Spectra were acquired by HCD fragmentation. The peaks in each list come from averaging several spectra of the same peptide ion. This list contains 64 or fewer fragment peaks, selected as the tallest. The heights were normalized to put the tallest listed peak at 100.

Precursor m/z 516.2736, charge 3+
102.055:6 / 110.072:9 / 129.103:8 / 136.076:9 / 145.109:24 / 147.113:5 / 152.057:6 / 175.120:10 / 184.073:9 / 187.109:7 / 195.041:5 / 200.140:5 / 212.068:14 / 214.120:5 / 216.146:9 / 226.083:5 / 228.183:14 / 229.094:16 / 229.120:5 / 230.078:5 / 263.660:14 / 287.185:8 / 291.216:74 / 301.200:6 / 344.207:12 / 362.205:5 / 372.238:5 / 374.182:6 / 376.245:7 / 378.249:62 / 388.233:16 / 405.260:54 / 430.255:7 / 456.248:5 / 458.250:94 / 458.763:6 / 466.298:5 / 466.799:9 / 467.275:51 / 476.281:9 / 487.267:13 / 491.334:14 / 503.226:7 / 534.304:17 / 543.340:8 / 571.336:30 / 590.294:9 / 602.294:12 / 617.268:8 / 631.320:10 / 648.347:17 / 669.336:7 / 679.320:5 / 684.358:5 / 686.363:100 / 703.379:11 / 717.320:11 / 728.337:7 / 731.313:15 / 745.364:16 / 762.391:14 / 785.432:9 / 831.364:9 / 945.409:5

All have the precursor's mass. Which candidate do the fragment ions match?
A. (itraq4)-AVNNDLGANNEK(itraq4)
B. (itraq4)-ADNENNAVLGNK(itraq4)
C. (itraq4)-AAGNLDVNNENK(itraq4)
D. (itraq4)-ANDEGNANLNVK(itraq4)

C = (itraq4)-AAGNLDVNNENK(itraq4). Matched ions (b and y): 4 for A, 5 for B, 12 for C and 4 for D.

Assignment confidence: 99%
Ion assignments:
- 102.055: imm(E)
- 145.109: tag ion
- 214.120: internal VN
- 216.146: b1
- 229.094: internal NN
- 229.120: internal LD
- 287.185: b2
- 291.216: y1
- 344.207: b3
- 388.233: y2-NH3
- 405.260: y2
- 430.255: a4
- 458.250: b4
- 534.304: y3
- 543.340: a5
- 571.336: b5
- 631.320: y4-NH3
- 648.347: y4
- 669.336: b6-NH3
- 686.363: b6
- 745.364: y5-NH3
- 762.391: y5
- 785.432: b7